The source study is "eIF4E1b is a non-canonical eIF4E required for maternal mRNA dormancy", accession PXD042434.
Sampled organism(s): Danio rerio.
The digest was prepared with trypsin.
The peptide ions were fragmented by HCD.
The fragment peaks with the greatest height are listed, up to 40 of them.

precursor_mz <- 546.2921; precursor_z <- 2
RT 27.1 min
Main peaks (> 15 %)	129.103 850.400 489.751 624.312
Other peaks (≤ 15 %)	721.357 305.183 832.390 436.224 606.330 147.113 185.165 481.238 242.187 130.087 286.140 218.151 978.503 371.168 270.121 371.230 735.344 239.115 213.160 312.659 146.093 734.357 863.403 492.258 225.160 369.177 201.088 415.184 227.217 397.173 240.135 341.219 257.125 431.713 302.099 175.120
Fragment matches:
- y1, 147.113
- y2, 218.151
- y3, 305.183
- y4, 436.224
- y6, 606.330
- y7, 721.357
- y8, 850.400
- y9, 978.503
- y9^2+, 489.751
- b2, 242.187
- b3, 371.230
- y1-H2O, 129.103
- y1-NH3, 130.087
- y8-H2O, 832.390
- y9-NH3^2+, 481.238
- b2-NH3, 225.160
- int(DGI), 286.140
- int(EDG), 302.099
- int(EDGI), 415.184
Suggested sequence: LKEDGIMSAK (confident)
Modified residues: none | Theoretical neutral mass: 1090.5692 Da | Share of listed intensity explained: 78% | Organism: Danio rerio | Observed mass: 1090.570 Da